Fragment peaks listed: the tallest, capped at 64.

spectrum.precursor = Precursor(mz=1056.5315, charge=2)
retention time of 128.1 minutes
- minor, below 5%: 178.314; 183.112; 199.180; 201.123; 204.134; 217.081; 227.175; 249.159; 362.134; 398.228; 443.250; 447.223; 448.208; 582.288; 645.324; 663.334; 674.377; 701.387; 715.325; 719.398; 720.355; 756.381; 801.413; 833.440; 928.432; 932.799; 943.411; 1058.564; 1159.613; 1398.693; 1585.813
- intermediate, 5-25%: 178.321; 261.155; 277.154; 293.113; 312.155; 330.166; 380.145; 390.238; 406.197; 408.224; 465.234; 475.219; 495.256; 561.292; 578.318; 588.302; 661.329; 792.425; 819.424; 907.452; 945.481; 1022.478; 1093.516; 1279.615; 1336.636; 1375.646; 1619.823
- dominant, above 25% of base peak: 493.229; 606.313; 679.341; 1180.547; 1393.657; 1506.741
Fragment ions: 204.13 = y2 | 261.16 = y3 | 408.22 = y4 | 495.26 = y5 | 582.29 = y6 | 679.34 = y7 | 792.43 = y8 | 907.45 = y9 | 1022.48 = y10 | 1093.52 = y11 | 1180.55 = y12 | 1279.62 = y13 | 1336.64 = y14 | 1393.66 = y15 | 1506.74 = y16 | 1619.82 = y17 | 201.12 = b2 | 330.17 = b3 | 493.23 = b4 | 606.31 = b5 | 719.40 = b6 | 833.44 = b8 | 661.33 = y7-H2O | 1375.65 = y15-H2O | 801.41 = y17-H2O++ | 183.11 = b2-H2O | 312.16 = b3-H2O | 475.22 = b4-H2O | 588.30 = b5-H2O | 701.39 = b6-H2O | 465.23 = a4 | 578.32 = a5 | 199.18 = LI-CO internal | 217.08 = SE internal | 227.18 = LI internal | 249.16 = YL-CO internal | 277.15 = YL internal | 293.11 = EY internal | 362.13 = SEY-H2O internal | 380.15 = SEY internal | 390.24 = YLI internal | 406.20 = EYL internal
Sequence: ISEYLIGGVSADDLPSSFGGK, probability 0.99
Modifications: none; Theoretical neutral mass: 2111.0423 Da; Precursor mass error: +2.9 ppm; Matched intensity: 87%; Order not fixed by the main ion series: I1-S2, G20-K21

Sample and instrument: Recorded for this sample: organism: Homo sapiens; method: Orbitrap Fusion Lumos, trypsin digest, EThcD. Cleaved with trypsin. MS/MS fragmentation: HCD.